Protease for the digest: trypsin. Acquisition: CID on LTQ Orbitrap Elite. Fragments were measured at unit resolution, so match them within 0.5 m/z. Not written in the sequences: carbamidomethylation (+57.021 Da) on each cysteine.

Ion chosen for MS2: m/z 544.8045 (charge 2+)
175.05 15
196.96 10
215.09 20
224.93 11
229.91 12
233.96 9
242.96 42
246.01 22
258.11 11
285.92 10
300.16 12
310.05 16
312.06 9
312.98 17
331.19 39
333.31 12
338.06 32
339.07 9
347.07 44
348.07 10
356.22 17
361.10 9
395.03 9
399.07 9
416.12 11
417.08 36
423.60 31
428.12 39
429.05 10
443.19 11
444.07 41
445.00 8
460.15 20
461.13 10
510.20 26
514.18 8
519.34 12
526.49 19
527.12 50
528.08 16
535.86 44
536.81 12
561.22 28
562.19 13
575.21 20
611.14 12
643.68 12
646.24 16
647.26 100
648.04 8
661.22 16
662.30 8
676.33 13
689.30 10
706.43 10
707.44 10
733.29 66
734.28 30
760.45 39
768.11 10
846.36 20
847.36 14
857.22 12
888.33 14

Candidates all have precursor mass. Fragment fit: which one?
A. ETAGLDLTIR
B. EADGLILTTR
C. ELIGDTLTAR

Option C. The counts of b and y ions that match are 1 for A, 3 for B and 13 for C.

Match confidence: 99%
Labelled peaks: {"y1": 175.05, "a2": 215.09, "b2-H2O": 224.93, "b2": 242.96, "y2": 246.01, "b3-H2O": 338.06, "y3": 347.07, "b3": 356.22, "b4-H2O": 395.03, "y8²⁺": 423.60, "y4-NH3": 443.19, "y4": 460.15, "b5-H2O": 510.20, "parent-H2O²⁺": 535.86, "y5": 561.22, "y5 iso1": 562.19, "b6-H2O": 611.14, "y6": 676.33, "y7": 733.29, "y7 iso1": 734.28, "y8": 846.36, "y8 iso1": 847.36}